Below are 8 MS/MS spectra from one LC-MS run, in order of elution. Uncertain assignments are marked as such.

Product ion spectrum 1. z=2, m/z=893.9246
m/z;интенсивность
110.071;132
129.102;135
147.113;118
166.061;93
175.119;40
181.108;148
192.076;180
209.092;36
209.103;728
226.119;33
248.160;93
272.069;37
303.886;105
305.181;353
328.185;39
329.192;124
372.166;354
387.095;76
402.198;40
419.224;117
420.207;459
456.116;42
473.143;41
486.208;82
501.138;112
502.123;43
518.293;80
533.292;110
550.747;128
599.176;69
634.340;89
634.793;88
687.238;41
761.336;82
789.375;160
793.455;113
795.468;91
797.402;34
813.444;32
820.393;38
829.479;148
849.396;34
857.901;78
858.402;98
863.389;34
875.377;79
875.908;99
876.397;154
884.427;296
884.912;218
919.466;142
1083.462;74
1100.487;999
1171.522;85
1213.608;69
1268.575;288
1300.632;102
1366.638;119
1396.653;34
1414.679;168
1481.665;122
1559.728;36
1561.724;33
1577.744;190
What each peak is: y1+ at 147.113 | y2+ at 248.160 | y3+ at 305.181 | y4+ at 420.207 | y5+ at 533.292 | y6+ at 634.340 | y7+ at 797.402 | y8+ at 884.427 | y11+ at 1213.608 | y12+ at 1300.632 | y13+ at 1414.679 | y14+ at 1577.744 | y14++ at 789.375 | y15++ at 857.901 | b2+ at 209.103 | b3+ at 372.166 | b4+ at 486.208 | b12+ at 1366.638 | b13+ at 1481.665 | y1-H2O+ at 129.102 | y4-H2O+ at 402.198 | y14-H2O+ at 1559.728 | y15-NH3++ at 849.396 | b14-NH3++ at 761.336 | a2+ at 181.108 | precursor-NH3++ at 884.912 | imm(H) at 110.071 | y15++ 13C at 858.402
Proposed sequence: AHYNSSNKSYTLN(+0.98)GTK isolated at M+1
Match probability: 0.80

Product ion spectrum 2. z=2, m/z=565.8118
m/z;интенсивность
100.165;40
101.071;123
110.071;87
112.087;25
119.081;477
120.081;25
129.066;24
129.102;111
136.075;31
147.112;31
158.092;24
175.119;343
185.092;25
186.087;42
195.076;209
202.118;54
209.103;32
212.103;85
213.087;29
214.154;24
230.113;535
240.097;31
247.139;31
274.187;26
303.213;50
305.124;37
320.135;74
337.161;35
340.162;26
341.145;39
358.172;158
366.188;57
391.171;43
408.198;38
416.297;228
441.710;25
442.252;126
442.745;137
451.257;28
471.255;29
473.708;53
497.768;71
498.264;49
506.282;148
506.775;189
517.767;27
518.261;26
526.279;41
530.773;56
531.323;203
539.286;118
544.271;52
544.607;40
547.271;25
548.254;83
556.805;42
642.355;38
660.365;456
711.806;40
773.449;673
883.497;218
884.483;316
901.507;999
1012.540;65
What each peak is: y1+ at 175.119 | y2+ at 303.213 | y3+ at 416.297 | y4+ at 531.323 | y5+ at 660.365 | y6+ at 773.449 | y7+ at 901.507 | y7++ at 451.257 | b2+ at 230.113 | b3+ at 358.172 | b4+ at 471.255 | y1-NH3+ at 158.092 | y5-H2O+ at 642.355 | y7-H2O+ at 883.497 | y7-NH3+ at 884.483 | y7-H2O++ at 442.252 | y7-NH3++ at 442.745 | y8-NH3+ at 1012.540 | y8-H2O++ at 506.282 | y8-NH3++ at 506.775 | b2-H2O+ at 212.103 | b2-NH3+ at 213.087 | b3-H2O+ at 340.162 | b3-NH3+ at 341.145 | a2+ at 202.118 | precursor-H2O++ at 556.805 | imm(Q) at 101.071 | imm(R-NH3) at 112.087
Proposed sequence: TQQLEDLKR
Match probability: 0.99

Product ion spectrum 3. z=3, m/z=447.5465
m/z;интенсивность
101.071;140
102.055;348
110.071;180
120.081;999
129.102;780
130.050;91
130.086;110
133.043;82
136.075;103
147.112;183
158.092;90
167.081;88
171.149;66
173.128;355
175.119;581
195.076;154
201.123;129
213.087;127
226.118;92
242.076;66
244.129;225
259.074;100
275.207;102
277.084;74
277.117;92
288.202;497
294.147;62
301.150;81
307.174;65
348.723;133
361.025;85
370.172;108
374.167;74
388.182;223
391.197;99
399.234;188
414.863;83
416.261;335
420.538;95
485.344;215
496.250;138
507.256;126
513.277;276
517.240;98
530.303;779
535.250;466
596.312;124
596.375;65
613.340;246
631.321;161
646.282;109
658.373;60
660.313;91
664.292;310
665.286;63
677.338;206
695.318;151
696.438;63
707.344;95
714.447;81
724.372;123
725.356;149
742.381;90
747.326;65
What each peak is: y1+ at 175.119 | y2+ at 288.202 | y3+ at 416.261 | y4+ at 530.303 | y5+ at 677.338 | b2+ at 244.129 | b4+ at 388.182 | b5+ at 535.250 | b6+ at 664.292 | y1-NH3+ at 158.092 | y3-NH3+ at 399.234 | y4-NH3+ at 513.277 | y5-CH4SO+ at 613.340 | y5-NH3+ at 660.313 | y6-CH4SO+ at 742.381 | b2-H2O+ at 226.118 | b4-H2O+ at 370.172 | b5-H2O+ at 517.240 | b6-H2O+ at 646.282 | b7-CH4SO+ at 747.326 | a5+ at 507.256 | internal Q(+0.98)M(+15.99) at 277.084 | internal FQ(+0.98) at 277.117 | imm(Q) at 101.071 | imm(F) at 120.081
Proposed sequence: KDSGFQ(+0.98)M(+15.99)NQLR
Match probability: 0.99

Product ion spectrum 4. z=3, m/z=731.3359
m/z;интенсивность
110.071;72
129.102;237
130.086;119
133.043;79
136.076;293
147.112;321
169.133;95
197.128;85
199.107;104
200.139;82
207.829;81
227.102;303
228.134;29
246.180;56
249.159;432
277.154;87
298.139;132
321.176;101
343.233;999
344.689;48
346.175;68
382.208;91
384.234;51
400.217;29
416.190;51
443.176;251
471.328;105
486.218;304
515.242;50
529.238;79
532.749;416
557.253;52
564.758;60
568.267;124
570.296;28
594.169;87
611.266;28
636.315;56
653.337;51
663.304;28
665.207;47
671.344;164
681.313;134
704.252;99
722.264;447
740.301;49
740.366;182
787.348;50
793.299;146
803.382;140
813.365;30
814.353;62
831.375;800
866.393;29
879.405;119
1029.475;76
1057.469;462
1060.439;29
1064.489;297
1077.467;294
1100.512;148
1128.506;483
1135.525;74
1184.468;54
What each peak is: y1+ at 147.112 | y2+ at 246.180 | y3+ at 343.233 | y4+ at 471.328 | y7+ at 866.393 | y9+ at 1064.489 | y9++ at 532.749 | y10+ at 1135.525 | y10++ at 568.267 | y12++ at 681.313 | b2+ at 228.134 | b3+ at 384.234 | b5+ at 570.296 | b6+ at 671.344 | b7+ at 831.375 | b7++ at 416.190 | b9+ at 1057.469 | b9++ at 529.238 | b10+ at 1128.506 | b10++ at 564.758 | y1-H2O+ at 129.102 | y1-NH3+ at 130.086 | b6-H2O+ at 653.337 | b7-H2O+ at 813.365 | b7-NH3+ at 814.353 | a2+ at 200.139 | a7+ at 803.382 | a9+ at 1029.475 | a10+ at 1100.512 | internal PV-CO at 169.133 | internal PV at 197.128 | internal PT at 199.107 | internal PE at 227.102 | internal PEA at 298.139 | internal PTDE at 443.176 | internal PTDEC(+47.98) at 594.169 | internal PEAPTD at 611.266 | internal PTDEC(+47.98)K at 722.264 | imm(C(cam)) at 133.043
Proposed sequence: NLREGTC(+57.02)PEAPTDEC(+47.98)KPVK
Match probability: 0.85

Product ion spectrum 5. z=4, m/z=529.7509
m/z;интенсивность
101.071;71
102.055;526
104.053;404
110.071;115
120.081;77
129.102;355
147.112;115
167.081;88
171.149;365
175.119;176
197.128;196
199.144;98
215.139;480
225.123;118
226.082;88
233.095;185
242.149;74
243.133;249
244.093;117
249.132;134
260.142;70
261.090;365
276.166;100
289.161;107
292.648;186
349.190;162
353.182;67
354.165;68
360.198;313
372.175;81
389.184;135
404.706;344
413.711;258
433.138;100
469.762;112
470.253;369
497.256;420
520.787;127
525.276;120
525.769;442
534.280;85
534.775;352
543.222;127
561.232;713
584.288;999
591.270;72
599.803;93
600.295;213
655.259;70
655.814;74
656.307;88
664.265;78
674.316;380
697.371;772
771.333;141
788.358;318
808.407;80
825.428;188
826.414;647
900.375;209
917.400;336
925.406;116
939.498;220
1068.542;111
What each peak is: y1+ at 175.119 | y2+ at 289.161 | y3+ at 360.198 | y4+ at 497.256 | y4++ at 249.132 | y5+ at 584.288 | y5++ at 292.648 | y6+ at 697.371 | y6++ at 349.190 | y7+ at 826.414 | y7++ at 413.711 | y8+ at 939.498 | y8++ at 470.253 | y9+ at 1068.542 | y9++ at 534.775 | y10++ at 600.295 | b2+ at 260.142 | b3+ at 389.184 | b5+ at 561.232 | b6+ at 674.316 | b7+ at 788.358 | b8+ at 917.400 | y7-H2O+ at 808.407 | y7-H2O++ at 404.706 | y9-H2O++ at 525.769 | y11-H2O++ at 655.814 | b5-H2O+ at 543.222 | b6-H2O+ at 656.307 | b7-NH3+ at 771.333 | b8-NH3+ at 900.375 | internal EI-CO at 215.139 | internal EI-H2O at 225.123 | internal NE-H2O at 226.082 | internal ME-CO at 233.095 | internal EI at 243.133 | internal NE at 244.093 | internal ME at 261.090 | internal EIQ(+0.98)-H2O at 354.165 | internal EIQ(+0.98) at 372.175 | internal MEGD at 433.138 | imm(E) at 102.055 | imm(M) at 104.053 | imm(H) at 110.071
Proposed sequence: KMEGDLNEMEIQ(+0.98)LSHANR
Match probability: 0.99

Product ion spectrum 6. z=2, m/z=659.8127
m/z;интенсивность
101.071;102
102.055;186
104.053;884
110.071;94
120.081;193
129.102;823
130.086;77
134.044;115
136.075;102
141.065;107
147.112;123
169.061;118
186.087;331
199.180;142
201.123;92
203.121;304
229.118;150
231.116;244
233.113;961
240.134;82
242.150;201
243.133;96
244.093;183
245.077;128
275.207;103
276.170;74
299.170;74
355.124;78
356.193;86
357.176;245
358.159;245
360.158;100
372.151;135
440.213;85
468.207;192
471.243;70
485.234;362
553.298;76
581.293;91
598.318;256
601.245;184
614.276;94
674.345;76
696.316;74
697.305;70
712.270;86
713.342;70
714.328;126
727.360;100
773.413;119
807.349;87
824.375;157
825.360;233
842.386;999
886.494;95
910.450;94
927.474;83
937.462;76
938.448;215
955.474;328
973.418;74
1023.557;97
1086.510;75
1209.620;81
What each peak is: y1+ at 134.044 | y2+ at 233.113 | b2+ at 242.150 | b3+ at 356.193 | b4+ at 485.234 | b5+ at 598.318 | b6+ at 727.360 | b7+ at 842.386 | b8+ at 955.474 | b9+ at 1086.510 | b4-NH3+ at 468.207 | b5-NH3+ at 581.293 | b7-H2O+ at 824.375 | b7-NH3+ at 825.360 | b8-H2O+ at 937.462 | b8-NH3+ at 938.448 | a8+ at 927.474 | internal DL-CO at 201.123 | internal MV-CO at 203.121 | internal DL at 229.118 | internal MV at 231.116 | internal EI at 243.133 | internal NE at 244.093 | internal ED at 245.077 | internal NEI at 357.176 | internal IED at 358.159 | internal DLM at 360.158 | internal QNE at 372.151 | internal IEDL at 471.243 | imm(Q) at 101.071 | imm(E) at 102.055 | imm(M) at 104.053
Proposed sequence: LQNEIEDLMVD
Match probability: 0.99

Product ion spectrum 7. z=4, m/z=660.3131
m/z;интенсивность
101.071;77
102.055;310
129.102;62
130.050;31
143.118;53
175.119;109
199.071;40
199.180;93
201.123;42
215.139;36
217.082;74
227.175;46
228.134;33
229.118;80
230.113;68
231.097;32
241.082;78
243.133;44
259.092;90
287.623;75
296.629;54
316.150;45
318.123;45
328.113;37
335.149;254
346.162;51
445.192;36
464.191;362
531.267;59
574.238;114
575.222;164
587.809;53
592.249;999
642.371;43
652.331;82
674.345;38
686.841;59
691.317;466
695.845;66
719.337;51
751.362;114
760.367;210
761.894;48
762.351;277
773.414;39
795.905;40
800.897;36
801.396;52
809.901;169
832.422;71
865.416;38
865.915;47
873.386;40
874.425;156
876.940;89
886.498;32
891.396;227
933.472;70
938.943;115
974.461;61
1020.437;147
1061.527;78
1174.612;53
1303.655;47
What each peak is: y1+ at 175.119 | y2+ at 335.149 | y3+ at 464.191 | y4+ at 592.249 | y4++ at 296.629 | y5+ at 691.317 | y5++ at 346.162 | y6+ at 762.351 | y7+ at 891.396 | y8+ at 1020.437 | b2++ at 129.102 | b6+ at 719.337 | b7+ at 832.422 | b8+ at 933.472 | b9+ at 1061.527 | b9++ at 531.267 | b10+ at 1174.612 | b10++ at 587.809 | b11+ at 1303.655 | b11++ at 652.331 | b12++ at 695.845 | b13++ at 760.367 | b14++ at 809.901 | b15++ at 874.425 | b16++ at 938.943 | b17++ at 974.461 | y2-NH3+ at 318.123 | y4-H2O+ at 574.238 | y4-NH3+ at 575.222 | y4-H2O++ at 287.623 | y7-H2O+ at 873.386 | b12-H2O++ at 686.841 | b13-H2O++ at 751.362 | b14-H2O++ at 800.897 | b14-NH3++ at 801.396 | b15-H2O++ at 865.416 | b15-NH3++ at 865.915 | internal ES-H2O at 199.071 | internal DL-CO at 201.123 | internal LT at 215.139 | internal ES at 217.082 | internal VQ at 228.134 | internal DL at 229.118 | internal TQ at 230.113 | internal EE-CO at 231.097 | internal EE-H2O at 241.082 | internal LQ(+0.98) at 243.133 | internal EE at 259.092 | internal SDL at 316.150 | internal ESDL at 445.192 | imm(Q) at 101.071 | imm(E) at 102.055
Proposed sequence: KKMESDLTQLQ(+0.98)SEVEEAVQEC(+57.02)R
Match probability: 0.99

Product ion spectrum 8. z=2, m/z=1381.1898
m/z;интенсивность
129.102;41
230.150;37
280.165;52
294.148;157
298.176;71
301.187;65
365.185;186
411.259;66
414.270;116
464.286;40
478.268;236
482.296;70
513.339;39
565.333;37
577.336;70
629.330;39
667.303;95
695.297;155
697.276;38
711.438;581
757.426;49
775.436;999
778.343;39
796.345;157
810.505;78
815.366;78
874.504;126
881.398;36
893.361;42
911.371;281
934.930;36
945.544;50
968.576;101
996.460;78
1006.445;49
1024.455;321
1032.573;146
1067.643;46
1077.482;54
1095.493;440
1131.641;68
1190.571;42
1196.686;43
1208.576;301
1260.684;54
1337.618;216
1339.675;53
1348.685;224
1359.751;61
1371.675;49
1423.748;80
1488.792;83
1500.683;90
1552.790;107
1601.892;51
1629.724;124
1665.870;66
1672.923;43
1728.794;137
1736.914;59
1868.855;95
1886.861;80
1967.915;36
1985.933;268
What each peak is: y2+ at 294.148 | y3+ at 365.185 | y4+ at 478.268 | y5+ at 577.336 | y7+ at 775.436 | y8+ at 874.504 | y9+ at 945.544 | y10+ at 1032.573 | y11+ at 1131.641 | y12+ at 1260.684 | y13+ at 1423.748 | y14+ at 1552.790 | y15+ at 1665.870 | y16+ at 1736.914 | b6+ at 695.297 | b7+ at 796.345 | b8+ at 911.371 | b9+ at 1024.455 | b10+ at 1095.493 | b11+ at 1208.576 | b12+ at 1337.618 | b13+ at 1500.683 | b14+ at 1629.724 | b14++ at 815.366 | b15+ at 1728.794 | b17+ at 1886.861 | b18+ at 1985.933 | y1-H2O+ at 129.102 | y2-CH4SO+ at 230.150 | y3-CH4SO+ at 301.187 | y4-CH4SO+ at 414.270 | y5-CH4SO+ at 513.339 | y7-CH4SO+ at 711.438 | y7-H2O+ at 757.426 | y8-CH4SO+ at 810.505 | y10-CH4SO+ at 968.576 | y11-CH4SO+ at 1067.643 | y12-CH4SO+ at 1196.686 | y13-CH4SO+ at 1359.751 | y14-CH4SO+ at 1488.792 | b8-H2O+ at 893.361 | b9-H2O+ at 1006.445 | b10-H2O+ at 1077.482 | b11-H2O+ at 1190.571 | b17-H2O+ at 1868.855 | b17-H2O++ at 934.930 | b18-H2O+ at 1967.915 | a6+ at 667.303 | a9+ at 996.460 | precursor-CH4SO++ at 1348.685 | precursor-H2O++ at 1371.675 | internal VPT-H2O at 280.165 | internal VPT at 298.176 | internal PTVL at 411.259 | internal PTVLA at 482.296 | internal PTVLAM(+15.99) at 629.330
Proposed sequence: VDIDDHTDLAIEYEVSAVPTVLAM(+15.99)K isolated at M+1
Match probability: 0.99

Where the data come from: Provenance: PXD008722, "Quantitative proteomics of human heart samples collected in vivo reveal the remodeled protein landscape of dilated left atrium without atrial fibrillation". Biological source: Homo sapiens. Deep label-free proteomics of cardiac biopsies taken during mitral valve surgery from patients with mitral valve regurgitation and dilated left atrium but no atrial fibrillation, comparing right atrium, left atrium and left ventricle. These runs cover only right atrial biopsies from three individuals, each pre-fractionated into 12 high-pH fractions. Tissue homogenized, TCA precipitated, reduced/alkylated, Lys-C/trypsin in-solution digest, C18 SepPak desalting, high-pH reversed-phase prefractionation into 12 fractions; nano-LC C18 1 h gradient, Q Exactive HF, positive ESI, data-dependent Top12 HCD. The sample: material: right atrium biopsy; clinical group: mitral valve regurgitation; fraction: 3. Peptides were produced with trypsin as the protease. Fragmented by HCD.